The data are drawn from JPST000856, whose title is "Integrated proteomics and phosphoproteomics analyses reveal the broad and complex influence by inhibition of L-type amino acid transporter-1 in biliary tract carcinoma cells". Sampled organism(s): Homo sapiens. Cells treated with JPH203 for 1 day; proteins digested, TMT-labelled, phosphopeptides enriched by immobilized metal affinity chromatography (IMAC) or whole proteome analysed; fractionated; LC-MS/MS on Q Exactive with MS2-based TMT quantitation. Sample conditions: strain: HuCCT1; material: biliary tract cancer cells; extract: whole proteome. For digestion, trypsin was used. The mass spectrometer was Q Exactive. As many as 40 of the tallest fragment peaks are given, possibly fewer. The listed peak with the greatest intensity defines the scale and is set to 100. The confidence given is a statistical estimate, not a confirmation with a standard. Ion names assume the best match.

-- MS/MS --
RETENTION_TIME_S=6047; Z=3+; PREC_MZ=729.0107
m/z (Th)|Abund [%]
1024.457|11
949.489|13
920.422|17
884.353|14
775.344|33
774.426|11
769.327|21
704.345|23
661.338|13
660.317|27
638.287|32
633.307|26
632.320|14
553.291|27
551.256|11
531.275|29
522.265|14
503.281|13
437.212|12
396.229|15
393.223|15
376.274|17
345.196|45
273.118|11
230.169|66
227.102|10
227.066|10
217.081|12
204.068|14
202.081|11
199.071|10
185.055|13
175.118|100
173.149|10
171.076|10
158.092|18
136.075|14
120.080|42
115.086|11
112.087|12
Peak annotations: y1 +R 175.12, y3 +AF 393.22, y4 +E 522.27, y6(2+) +IR 396.23, y10(2+) 633.31, b3 +[TMT6plex]-MK[Succinyl]D 704.35, b5 +TD 920.42, y1-NH3 158.09, y5-NH3 661.34, y6-NH3 774.43, imm R-NH3 112.09, imm F 120.08, cleaved tag 230.17
Peptide: [TMT6plex]-MK[Succinyl]DTDSEEEIREAFR (confidence 40%)
Observed mass: 2184.010 Da